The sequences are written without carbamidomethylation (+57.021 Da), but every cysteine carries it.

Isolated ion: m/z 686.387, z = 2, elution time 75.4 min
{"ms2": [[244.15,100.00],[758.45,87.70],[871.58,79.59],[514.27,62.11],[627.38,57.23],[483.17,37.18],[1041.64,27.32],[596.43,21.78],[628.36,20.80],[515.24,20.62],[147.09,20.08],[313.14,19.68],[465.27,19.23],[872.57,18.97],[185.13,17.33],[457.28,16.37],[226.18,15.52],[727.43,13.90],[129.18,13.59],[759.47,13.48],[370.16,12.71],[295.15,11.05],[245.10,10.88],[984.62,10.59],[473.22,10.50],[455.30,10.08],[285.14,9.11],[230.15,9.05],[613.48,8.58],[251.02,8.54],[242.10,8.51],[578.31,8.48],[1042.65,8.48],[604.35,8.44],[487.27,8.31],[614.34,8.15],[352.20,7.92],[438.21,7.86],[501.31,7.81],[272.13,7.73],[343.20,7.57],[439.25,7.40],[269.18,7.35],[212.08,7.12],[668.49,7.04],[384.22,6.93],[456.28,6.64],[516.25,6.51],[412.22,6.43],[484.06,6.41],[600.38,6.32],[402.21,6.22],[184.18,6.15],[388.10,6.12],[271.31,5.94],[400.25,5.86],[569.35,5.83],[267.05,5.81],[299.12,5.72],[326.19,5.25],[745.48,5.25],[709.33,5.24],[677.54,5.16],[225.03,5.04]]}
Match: AGTTGLLMIGGGVPK [firm]
Modifications: none
Molecular formula: C60H106N16O18S
Calculated mass: 1370.7592 Da
Bond coverage: 13 of 14
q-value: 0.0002
Measured neutral mass: 1370.759 Da
Order not shown by the fragments: A1-G2
Identified fragments: b2 (129.18) | y1 (147.09) | b3-H2O (212.08) | y2-H2O (226.18) | b3 (230.15) | y2 (244.15) | b4-H2O (313.14) | y3-NH3 (326.19) | y3 (343.20) | b5-H2O (370.16) | b5 (388.10) | y4 (400.25) | y5 (457.28) | a6 (473.22) | b6-H2O (483.17) | b6-H2O+i (484.06) | b6 (501.31) | y6 (514.27) | y6+i (515.24) | b7-H2O (596.43) | y7 (627.38) | y7+i (628.36) | precursor-H2O(2+) (677.54) | b8-H2O (727.43) | b8 (745.48) | y8 (758.45) | y8+i (759.47) | y9 (871.58) | y9+i (872.57) | y10 (984.62) | y11 (1041.64) | y11+i (1042.65)

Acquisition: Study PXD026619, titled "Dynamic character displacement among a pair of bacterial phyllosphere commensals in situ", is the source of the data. Species listed for the study: Rhizobium sp. Leaf68 and Sphingomonas sp. Leaf257. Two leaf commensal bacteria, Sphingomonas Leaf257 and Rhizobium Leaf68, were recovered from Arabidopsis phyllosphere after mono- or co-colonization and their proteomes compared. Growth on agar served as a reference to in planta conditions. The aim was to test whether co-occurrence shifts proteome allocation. Protease for the digest: trypsin. Note that the data were acquired on Orbitrap Fusion with HCD fragmentation. Fragments were measured at unit resolution, so match them within 0.5 m/z.